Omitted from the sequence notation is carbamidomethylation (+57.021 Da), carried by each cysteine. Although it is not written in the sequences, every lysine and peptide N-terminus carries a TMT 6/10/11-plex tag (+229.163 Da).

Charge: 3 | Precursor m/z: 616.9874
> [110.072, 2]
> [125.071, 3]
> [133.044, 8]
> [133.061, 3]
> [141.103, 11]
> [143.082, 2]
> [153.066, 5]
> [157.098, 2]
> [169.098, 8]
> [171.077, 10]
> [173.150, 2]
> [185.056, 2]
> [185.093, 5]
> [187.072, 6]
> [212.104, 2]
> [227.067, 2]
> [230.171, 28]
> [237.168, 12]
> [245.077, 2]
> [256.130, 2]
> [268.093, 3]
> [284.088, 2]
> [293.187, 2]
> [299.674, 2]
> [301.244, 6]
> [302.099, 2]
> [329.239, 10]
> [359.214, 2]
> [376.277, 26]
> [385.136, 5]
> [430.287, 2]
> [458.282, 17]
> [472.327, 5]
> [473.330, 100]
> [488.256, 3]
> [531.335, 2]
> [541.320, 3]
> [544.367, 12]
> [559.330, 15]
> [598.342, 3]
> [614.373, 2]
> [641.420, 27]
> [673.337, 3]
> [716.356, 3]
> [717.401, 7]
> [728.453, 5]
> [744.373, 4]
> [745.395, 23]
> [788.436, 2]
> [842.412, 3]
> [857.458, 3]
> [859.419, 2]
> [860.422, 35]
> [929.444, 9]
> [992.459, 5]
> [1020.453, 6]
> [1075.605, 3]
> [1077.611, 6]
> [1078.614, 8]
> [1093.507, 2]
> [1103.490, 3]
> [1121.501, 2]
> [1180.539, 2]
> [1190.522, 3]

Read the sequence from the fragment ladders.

Neutral precursor mass: 1847.940 Da, from m/z 616.9874 at charge 3+.

Beginning at water plus a proton (19.018), read the y ions from the C-terminus:
y1 376.277: +357.259 = K(+229.16)
y2 473.330: +97.053 = P
y3 544.367: +71.037 = A
y4 641.420: +97.053 = P
y5 728.453: +87.033 = S
From the last y ion to the intact peptide (MH+): 1120.49 = a gap that this step does not resolve

b-ion ladder, read starting at the N-terminus, from a single proton (1.007):
b1 329.239: +328.232 = V with the terminal +229.16
b2 458.282: +129.043 = E
b3 559.330: +101.048 = T
b ion 745.395: +186.065 = a gap that fits W, or A + D, or E + G (order open)
b ion 860.422: +115.027 = a gap consistent with D
b ion 1020.453: +160.031 = C(+57.02)
b ion 1121.501: +101.048 = T

Partial sequence: VET[gap 186.065][gap 115.027]CTSPAPK.

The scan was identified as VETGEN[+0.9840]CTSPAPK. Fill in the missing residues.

- GE: calculated 186.064, observed 186.065
- N[+0.9840]: calculated 115.027, observed 115.027
The peptide's calculated mass is 1847.934 Da.

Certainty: very high
Fragment ions:
y2	473.330
b6	860.422
whole tag	230.171
y4	641.420
y1	376.277
b5	745.395
b2	458.282
b3	559.330
y2 2+	237.168
y3	544.367
internal-PA-CO	141.103
b1	329.239
C(cam) immonium	133.044
internal-PA	169.098
a5	717.401
internal-GE	187.072
b7	1020.453
a1	301.244
y5	728.453
internal-SP	185.093
a7	992.459
b3-H2O	541.320
b9-H2O	1190.522
b8-H2O	1103.490
b4-H2O	598.342
b6-H2O	842.412
internal-GEN[+0.9840]	302.099
internal-SP-CO	157.098
internal-EN[+0.9840]-H2O	227.067
a2	430.287
internal-EN[+0.9840]	245.077
a8	1093.507
internal-SPA	256.130
b8	1121.501
a3	531.335
internal-GEN[+0.9840]-H2O	284.088